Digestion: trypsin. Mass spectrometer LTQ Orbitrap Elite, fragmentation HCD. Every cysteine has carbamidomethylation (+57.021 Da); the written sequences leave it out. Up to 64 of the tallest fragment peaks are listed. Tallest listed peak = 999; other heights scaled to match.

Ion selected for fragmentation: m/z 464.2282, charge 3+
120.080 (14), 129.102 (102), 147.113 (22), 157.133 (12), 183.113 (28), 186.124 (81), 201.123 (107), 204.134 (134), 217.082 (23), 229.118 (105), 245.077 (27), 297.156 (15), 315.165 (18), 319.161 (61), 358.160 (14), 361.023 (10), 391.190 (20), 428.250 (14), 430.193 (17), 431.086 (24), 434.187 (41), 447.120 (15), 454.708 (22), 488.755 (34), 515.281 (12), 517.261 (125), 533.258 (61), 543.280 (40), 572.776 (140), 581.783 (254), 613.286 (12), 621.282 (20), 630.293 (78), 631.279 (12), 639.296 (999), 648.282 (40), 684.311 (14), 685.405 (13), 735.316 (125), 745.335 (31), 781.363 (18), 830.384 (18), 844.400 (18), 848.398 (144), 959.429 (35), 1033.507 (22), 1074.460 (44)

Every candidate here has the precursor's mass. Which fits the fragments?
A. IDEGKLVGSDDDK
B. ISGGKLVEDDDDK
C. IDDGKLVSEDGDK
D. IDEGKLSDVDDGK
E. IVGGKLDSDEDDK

Answer: D
Totals of matched b and y ions: 11 for A, 4 for B, 6 for C, 16 for D and 2 for E.

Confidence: high
Matched peaks:
639.296 y12^2
581.783 y11^2
848.398 y8
572.776 y11-H2O^2
204.134 y2
517.261 y10^2
735.316 y7
201.123 a2
229.118 b2
129.102 y1-H2O
186.124 y2-H2O
630.293 y12-H2O^2
319.161 y3
533.258 y5
434.187 y4
543.280 b5
648.282 y6
488.755 y9^2
245.077 int. DE
217.082 int. DE-CO
1033.507 y10
147.113 y1
830.384 y8-H2O
315.165 int. EGK
430.193 int. DEGK
297.156 int. EGK-H2O
428.250 int. EGKL
358.160 b3
515.281 a5